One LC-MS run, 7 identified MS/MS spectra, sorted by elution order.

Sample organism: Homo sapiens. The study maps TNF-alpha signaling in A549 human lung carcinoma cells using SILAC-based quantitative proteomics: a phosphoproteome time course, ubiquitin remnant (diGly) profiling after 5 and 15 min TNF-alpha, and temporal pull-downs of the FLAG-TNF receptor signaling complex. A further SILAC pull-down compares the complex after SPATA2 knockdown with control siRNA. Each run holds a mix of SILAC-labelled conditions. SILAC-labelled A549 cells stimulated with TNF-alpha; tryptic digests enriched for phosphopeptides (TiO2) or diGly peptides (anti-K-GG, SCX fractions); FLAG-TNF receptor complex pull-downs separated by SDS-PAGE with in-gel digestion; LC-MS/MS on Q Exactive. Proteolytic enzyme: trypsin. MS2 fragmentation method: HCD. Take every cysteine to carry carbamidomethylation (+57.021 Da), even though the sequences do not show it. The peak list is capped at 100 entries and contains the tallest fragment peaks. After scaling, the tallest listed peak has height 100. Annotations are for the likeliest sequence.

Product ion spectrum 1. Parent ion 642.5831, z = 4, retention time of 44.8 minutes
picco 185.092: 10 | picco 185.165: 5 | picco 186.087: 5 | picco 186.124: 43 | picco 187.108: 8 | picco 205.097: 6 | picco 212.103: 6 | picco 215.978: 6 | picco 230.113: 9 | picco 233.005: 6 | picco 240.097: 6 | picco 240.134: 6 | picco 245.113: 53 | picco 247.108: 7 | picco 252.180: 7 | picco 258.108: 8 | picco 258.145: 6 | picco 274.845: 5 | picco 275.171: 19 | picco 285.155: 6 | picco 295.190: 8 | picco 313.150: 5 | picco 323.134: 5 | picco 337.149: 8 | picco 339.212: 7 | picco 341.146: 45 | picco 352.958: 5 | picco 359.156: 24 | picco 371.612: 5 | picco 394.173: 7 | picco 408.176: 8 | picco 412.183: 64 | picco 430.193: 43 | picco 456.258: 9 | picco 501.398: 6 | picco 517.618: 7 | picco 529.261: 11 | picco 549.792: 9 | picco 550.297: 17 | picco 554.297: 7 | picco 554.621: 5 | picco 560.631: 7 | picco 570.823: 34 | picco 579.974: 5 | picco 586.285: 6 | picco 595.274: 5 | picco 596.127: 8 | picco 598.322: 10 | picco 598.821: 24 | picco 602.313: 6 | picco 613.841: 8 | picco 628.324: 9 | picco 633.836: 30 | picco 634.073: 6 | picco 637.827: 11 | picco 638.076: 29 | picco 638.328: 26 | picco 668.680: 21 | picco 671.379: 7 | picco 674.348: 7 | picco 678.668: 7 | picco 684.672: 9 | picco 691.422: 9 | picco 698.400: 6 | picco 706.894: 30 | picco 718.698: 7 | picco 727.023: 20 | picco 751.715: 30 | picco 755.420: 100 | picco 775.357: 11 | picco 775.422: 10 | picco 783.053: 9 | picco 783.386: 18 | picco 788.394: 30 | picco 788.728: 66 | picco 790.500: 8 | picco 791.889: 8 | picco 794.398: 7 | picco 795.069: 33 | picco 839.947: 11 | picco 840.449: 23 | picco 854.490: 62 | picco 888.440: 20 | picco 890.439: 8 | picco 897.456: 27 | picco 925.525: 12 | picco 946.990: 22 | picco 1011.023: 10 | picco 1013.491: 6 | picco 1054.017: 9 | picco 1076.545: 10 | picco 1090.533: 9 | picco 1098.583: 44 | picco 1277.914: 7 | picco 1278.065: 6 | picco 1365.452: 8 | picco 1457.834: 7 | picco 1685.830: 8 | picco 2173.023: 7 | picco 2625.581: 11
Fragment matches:
y2	275.171
y11^2+	671.379
y12^2+	706.894
y13^2+	775.422
y14^2+	839.947
y15^2+	897.456
y16^2+	946.990
y17^2+	1011.023
y17^3+	674.348
y18^2+	1076.545
y19^3+	751.715
y20^3+	794.398
b2	186.124
b19^3+	727.023
y2-NH3	258.145
y5-NH3	628.324
precursor-H2O^4+	637.827
precursor-NH3^4+	638.076
precursor-NH3^4+ 13C	638.328
y14^2+ 13C	840.449
Ranked matches:
1. GKQTMQVDEHARPQTTLEQLQK picked at isotope +1 (very likely, 90%)
Cleavages seen: 12 of 21
Neutral mass: 2566.303 Da (M+1 peak)

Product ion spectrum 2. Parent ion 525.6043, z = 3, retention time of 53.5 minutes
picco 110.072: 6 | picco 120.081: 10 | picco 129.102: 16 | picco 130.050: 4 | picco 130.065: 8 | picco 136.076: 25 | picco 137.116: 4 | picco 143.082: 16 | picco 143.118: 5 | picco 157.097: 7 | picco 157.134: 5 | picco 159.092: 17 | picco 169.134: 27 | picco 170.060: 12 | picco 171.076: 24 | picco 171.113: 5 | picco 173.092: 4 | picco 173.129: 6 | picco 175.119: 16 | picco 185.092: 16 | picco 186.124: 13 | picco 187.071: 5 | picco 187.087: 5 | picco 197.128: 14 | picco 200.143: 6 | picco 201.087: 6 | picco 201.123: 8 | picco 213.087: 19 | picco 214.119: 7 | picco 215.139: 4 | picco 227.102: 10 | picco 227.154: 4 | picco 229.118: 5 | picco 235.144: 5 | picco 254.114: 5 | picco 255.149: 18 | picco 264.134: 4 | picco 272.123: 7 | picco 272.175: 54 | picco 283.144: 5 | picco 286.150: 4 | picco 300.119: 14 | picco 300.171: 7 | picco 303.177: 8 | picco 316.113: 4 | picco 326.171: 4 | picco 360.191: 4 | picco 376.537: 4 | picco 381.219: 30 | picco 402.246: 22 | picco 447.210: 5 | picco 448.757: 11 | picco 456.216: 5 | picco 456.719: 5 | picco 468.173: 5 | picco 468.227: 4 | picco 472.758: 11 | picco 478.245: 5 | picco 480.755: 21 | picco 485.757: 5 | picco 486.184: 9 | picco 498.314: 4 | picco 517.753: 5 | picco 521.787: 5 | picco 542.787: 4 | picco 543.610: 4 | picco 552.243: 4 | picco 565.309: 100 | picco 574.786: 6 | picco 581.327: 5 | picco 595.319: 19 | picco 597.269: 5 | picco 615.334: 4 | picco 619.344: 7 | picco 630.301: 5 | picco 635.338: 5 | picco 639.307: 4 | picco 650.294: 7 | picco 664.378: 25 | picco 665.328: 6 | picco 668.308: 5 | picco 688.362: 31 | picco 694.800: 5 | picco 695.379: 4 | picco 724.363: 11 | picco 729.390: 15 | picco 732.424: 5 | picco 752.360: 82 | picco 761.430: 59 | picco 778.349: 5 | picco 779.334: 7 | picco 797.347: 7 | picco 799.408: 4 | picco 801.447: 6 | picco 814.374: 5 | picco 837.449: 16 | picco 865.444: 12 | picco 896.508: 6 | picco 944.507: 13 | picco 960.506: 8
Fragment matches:
y1	175.119
y2	303.177
y3	402.246
y4	565.309
y5	664.378
y6	761.430
y6^2+	381.219
b1	171.076
b6	814.374
b7^2+	456.216
y2-NH3	286.150
y10-NH3^2+	630.301
b3-NH3	468.227
b4-NH3	597.269
b5-NH3	668.308
b6-NH3	797.347
b7-H2O^2+	447.210
a1	143.082
int(EPV)	326.171
int(PVY)	360.191
Y immonium	136.076
W immonium	159.092
b7^2+ 13C	456.719
Ranked matches:
1. [Acetyl]-QKWEAEPVYVQR (near certain, 99%)
Cleavages seen: 7 of 11
Neutral mass: 1573.791 Da

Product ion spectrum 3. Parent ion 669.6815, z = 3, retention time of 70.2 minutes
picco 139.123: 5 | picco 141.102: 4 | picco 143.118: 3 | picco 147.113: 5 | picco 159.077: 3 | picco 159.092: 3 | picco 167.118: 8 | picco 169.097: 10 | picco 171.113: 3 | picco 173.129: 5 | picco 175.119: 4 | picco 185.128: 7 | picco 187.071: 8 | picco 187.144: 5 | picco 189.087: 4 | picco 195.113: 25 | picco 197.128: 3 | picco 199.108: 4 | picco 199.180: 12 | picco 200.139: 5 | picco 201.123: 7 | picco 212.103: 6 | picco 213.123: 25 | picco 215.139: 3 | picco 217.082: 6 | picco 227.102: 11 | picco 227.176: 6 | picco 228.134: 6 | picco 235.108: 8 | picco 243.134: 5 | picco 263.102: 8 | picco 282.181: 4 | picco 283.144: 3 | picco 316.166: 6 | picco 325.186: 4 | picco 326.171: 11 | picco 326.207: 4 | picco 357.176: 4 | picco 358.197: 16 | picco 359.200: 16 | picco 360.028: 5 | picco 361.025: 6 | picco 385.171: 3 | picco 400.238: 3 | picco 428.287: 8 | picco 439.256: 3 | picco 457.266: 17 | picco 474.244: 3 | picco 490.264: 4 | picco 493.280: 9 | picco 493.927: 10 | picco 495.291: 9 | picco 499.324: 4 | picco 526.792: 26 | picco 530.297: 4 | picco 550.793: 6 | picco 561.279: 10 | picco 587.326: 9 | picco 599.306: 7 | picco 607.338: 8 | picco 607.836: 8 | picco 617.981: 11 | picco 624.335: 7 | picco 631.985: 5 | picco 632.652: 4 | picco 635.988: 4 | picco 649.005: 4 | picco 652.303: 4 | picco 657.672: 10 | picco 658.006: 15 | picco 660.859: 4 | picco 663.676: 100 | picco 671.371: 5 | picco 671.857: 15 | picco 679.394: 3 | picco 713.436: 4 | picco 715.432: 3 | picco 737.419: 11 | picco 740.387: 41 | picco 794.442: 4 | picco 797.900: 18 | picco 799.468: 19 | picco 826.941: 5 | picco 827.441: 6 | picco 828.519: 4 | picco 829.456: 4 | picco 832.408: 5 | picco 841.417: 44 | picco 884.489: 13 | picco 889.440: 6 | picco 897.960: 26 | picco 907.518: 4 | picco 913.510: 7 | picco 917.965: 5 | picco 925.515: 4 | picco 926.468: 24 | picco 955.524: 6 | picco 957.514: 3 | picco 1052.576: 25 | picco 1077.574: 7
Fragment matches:
y1	175.119
y4	474.244
y5	587.326
y7	829.456
y8^2+	493.280
y9^2+	550.793
y10^2+	607.338
y11^2+	671.857
y12^2+	740.387
y13^2+	797.900
y14^2+	841.417
y14^3+	561.279
y15^2+	897.960
y16^2+	926.468
y16^3+	617.981
b2	213.123
b3	326.207
y14-H2O^2+	832.408
y16-NH3^2+	917.965
b2-H2O	195.113
b8-H2O	889.440
a2	185.128
precursor-H2O^3+	663.676
int(GL-CO)	143.118
int(GL)	171.113
int(LS-CO)	173.129
int(LS)	201.123
int(EI-CO)	215.139
int(EI)	243.134
y10^2+ 13C	607.836
Ranked matches:
1. [Acetyl]-LGLSDHEIDRLELQNGR (near certain, 99%)
Cleavages seen: 13 of 16
Neutral mass: 2006.023 Da

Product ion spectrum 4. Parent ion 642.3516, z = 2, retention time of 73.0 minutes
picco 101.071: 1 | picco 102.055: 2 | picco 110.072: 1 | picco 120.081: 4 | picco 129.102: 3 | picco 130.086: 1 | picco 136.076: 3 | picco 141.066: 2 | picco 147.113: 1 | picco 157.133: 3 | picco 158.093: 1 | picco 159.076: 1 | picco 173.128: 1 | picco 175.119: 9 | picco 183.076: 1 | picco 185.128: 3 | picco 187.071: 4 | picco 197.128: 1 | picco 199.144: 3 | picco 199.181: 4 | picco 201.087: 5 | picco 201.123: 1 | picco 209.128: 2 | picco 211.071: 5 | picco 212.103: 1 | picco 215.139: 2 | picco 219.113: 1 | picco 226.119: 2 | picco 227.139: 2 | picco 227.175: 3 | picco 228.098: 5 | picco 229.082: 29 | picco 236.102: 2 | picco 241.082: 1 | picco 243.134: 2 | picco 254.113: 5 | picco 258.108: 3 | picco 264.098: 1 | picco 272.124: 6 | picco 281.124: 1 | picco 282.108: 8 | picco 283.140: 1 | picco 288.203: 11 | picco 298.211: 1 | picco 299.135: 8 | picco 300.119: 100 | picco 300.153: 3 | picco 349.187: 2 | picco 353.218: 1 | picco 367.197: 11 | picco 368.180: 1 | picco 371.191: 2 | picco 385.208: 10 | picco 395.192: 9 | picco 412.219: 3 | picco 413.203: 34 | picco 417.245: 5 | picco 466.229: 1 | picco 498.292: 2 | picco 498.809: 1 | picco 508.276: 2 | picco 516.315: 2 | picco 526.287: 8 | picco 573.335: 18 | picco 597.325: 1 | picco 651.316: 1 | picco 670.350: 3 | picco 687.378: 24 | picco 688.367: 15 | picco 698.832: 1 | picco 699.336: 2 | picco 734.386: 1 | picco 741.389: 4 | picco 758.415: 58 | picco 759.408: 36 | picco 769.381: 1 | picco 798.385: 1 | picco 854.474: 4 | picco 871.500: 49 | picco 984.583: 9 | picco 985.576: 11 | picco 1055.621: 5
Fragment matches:
y1	175.119
y2	288.203
y3	417.245
y4	516.315
y5	573.335
y6	687.378
y7	758.415
y8	871.500
y9	984.583
y10	1055.621
y1-NH3	158.093
y6-NH3	670.350
y7-NH3	741.389
y8-NH3	854.474
int(ALL)	298.211
E immonium	102.055
Ranked matches:
1. [Carbamyl]-ANALLANGVELR (very likely, 90%)
Cleavages seen: 10 of 11
Neutral mass: 1282.689 Da

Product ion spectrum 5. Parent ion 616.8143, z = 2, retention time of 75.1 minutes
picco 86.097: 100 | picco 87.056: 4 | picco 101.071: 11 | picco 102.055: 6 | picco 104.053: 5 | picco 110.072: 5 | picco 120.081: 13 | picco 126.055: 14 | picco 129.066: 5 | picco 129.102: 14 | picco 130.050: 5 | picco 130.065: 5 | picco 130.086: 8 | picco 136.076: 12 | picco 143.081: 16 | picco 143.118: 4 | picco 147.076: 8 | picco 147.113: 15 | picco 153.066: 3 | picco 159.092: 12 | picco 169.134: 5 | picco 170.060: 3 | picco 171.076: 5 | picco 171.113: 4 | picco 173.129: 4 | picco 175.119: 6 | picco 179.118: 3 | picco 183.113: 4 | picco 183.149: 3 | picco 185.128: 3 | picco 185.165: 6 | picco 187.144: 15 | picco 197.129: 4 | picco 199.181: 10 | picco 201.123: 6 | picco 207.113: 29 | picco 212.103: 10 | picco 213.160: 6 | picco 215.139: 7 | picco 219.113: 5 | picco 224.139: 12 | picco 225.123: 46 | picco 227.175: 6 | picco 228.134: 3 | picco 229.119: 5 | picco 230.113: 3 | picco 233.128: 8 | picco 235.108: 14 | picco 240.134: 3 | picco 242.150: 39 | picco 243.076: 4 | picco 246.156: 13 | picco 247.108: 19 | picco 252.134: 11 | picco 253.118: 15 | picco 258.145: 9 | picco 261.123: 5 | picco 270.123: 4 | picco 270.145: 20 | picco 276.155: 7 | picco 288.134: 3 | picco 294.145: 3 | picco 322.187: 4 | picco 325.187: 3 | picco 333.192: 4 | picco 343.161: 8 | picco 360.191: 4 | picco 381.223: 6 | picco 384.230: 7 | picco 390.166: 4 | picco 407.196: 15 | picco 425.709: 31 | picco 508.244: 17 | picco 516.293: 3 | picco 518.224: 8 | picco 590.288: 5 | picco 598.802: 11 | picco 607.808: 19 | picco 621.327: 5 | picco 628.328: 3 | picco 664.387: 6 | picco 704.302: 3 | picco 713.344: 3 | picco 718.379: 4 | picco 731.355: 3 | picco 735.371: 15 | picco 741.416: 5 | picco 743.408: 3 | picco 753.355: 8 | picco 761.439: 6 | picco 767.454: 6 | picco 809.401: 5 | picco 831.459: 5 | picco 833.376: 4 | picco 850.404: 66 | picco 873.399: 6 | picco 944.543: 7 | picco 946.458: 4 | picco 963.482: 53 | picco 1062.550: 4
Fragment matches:
y1	147.113
y2	276.155
y3	407.196
y4	508.244
y5	621.327
y6	735.371
y7	850.404
y8	963.482
y9	1062.550
b1	171.076
b2	270.145
y1-H2O	129.102
y1-NH3	130.086
y2-H2O	258.145
y3-NH3	390.166
y7-NH3	833.376
y8-NH3	946.458
b2-H2O	252.134
b2-NH3	253.118
b7-NH3	809.401
a1	143.081
a2	242.150
precursor-H2O^2+	607.808
int(VL-CO)	185.165
int(LT-CO)	187.144
int(LT-H2O)	197.129
int(LD-CO)	201.123
int(VL)	213.160
int(LT)	215.139
int(NL)	228.134
int(LD)	229.119
int(LDN)	343.161
L/I immonium	86.097
N immonium	87.056
Q immonium	101.071
E immonium	102.055
M immonium	104.053
Ranked matches:
1. [Acetyl]-QVLDNLTMEK (near certain, 99%)
Cleavages seen: 9 of 9
Neutral mass: 1231.614 Da

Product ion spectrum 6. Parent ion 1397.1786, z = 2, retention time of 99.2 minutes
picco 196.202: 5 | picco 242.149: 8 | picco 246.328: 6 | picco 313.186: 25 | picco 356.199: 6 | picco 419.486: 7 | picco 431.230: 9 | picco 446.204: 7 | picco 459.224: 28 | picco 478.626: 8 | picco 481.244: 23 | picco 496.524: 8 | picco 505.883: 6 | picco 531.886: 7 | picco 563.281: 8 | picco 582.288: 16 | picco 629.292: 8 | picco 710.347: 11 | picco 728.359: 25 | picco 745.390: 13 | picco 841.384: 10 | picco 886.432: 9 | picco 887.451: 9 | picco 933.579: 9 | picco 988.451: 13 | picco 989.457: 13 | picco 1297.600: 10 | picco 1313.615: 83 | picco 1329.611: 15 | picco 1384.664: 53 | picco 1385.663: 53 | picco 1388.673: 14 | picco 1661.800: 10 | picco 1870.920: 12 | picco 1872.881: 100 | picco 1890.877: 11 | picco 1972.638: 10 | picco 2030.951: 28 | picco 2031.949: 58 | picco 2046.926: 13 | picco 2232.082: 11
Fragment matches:
y4	481.244
y5	582.288
y6	710.347
y7	841.384
y8	988.451
y11	1313.615
y12	1384.664
y16	1872.881
y18	2030.951
b2	242.149
b3	313.186
b5	563.281
b4-NH3	459.224
b7-H2O	745.390
precursor-NH3^2+	1388.673
y8 13C	989.457
y12 13C	1385.663
y18 13C	2031.949
Ranked matches:
1. QLAYSTVGTPDYIAPEVFMQTGYNK (near certain, 99%)
Cleavages seen: 12 of 24
Neutral mass: 2792.343 Da

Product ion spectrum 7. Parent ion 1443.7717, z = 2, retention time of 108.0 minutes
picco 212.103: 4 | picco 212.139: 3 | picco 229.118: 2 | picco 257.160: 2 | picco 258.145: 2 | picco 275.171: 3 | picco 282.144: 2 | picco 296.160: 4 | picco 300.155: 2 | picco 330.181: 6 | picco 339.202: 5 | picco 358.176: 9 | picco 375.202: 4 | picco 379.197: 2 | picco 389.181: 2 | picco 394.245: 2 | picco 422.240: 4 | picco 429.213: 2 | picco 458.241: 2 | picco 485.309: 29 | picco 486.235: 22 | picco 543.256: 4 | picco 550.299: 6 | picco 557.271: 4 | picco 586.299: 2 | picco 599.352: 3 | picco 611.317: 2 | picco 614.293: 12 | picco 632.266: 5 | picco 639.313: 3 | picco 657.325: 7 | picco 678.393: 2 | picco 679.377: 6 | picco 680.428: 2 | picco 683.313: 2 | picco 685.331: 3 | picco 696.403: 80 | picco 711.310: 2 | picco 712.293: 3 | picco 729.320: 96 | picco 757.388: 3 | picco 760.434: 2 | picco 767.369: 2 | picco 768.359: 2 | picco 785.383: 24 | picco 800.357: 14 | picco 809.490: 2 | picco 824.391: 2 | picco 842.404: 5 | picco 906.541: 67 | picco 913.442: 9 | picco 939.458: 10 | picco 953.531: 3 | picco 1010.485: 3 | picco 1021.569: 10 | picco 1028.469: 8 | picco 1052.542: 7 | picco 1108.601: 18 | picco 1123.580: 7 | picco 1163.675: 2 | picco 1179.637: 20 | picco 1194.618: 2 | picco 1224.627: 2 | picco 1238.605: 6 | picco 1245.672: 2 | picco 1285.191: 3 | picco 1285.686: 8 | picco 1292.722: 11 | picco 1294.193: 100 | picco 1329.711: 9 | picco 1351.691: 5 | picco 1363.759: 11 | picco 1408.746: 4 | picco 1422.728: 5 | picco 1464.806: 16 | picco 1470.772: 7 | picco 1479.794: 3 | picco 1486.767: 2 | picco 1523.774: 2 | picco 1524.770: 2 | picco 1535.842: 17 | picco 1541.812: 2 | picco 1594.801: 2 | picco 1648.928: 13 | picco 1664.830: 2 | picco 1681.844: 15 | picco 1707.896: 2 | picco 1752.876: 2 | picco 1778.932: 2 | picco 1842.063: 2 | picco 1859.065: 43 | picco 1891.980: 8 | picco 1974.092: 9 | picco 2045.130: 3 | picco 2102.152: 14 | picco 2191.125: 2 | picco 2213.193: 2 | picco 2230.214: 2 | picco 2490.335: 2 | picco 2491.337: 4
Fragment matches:
y2	275.171
y4	485.309
y5	599.352
y6	696.403
y7	809.490
y8	906.541
y9	1021.569
y10	1108.601
y11	1179.637
y12	1292.722
y13	1363.759
y14	1464.806
y15	1535.842
y16	1648.928
y18	1859.065
y19	1974.092
y20	2045.130
y21	2102.152
y22	2230.214
y24	2490.335
y24^2+	1245.672
y25^2+	1294.193
y26^2+	1329.711
b2	229.118
b3	300.155
b6	657.325
b7	785.383
b8	842.404
b9	913.442
b10	1028.469
b12	1238.605
b13	1351.691
b14	1422.728
b15	1523.774
b16	1594.801
b17	1707.896
b18	1778.932
b22	2191.125
y2-H2O	257.160
y2-NH3	258.145
y6-NH3	679.377
y22-NH3	2213.193
y25-H2O^2+	1285.191
y25-NH3^2+	1285.686
b3-H2O	282.144
b4-H2O	379.197
b6-H2O	639.313
b7-H2O	767.369
b7-NH3	768.359
b8-H2O	824.391
a7	757.388
int(PN)	212.103
int(PLQ)	339.202
int(PPY)	358.176
int(PYQ)	389.181
int(PIPN)	422.240
int(APPY)	429.213
int(PPYQ)	486.235
int(PPYQG)	543.256
int(PNPLQ)	550.299
int(PPYQGA)	614.293
int(PYQGAD)	632.266
b15 13C	1524.770
y24 13C	2491.337
Ranked matches:
1. EVAPPYQGADPILATALASDPIPNPLQK (near certain, 99%)
Cleavages seen: 22 of 27
Neutral mass: 2885.529 Da